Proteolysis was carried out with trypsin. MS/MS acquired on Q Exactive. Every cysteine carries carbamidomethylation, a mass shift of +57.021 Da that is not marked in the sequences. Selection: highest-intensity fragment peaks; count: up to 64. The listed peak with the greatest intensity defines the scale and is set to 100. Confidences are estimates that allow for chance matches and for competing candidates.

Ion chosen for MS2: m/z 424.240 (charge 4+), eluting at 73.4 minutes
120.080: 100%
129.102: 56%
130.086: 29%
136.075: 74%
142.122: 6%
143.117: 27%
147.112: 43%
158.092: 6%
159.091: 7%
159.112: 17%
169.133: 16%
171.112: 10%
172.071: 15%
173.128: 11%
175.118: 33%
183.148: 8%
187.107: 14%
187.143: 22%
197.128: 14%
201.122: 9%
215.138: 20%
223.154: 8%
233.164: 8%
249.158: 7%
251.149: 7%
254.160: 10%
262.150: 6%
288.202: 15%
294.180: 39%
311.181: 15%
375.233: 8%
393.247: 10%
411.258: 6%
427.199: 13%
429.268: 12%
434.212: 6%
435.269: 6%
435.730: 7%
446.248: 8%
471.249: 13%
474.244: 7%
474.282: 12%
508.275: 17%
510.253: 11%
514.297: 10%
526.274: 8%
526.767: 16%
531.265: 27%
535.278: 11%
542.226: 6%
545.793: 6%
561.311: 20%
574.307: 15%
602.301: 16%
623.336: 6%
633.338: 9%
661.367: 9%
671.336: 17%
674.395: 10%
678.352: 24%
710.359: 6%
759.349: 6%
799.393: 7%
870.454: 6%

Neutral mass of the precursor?
Evaluating 4 × (m/z − 1.00728) gives 1692.931 Da.

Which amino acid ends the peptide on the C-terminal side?
Lysine (K).

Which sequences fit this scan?
LTLTPVQAGERPHFK
P(correct): 0.99

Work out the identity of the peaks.
147.112: y1; 294.180: y2; 870.454: y7; 435.730: y7(2+); 471.249: y8(2+); 535.278: y9(2+); 633.338: y11(2+); 215.138: b2; 429.268: b4; 129.102: y1-H2O; 130.086: y1-NH3; 526.274: y9-H2O(2+); 526.767: y9-NH3(2+); 197.128: b2-H2O; 411.258: b4-H2O; 187.143: a2; 120.080: immonium F

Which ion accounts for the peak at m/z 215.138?
The signal at m/z 215.138 corresponds to b2, namely the first 2 residues (LT), charge 1+.

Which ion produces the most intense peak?
What appears at m/z 120.080 is immonium F, namely the immonium ion of phenylalanine.

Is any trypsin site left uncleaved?
Zero missed sites.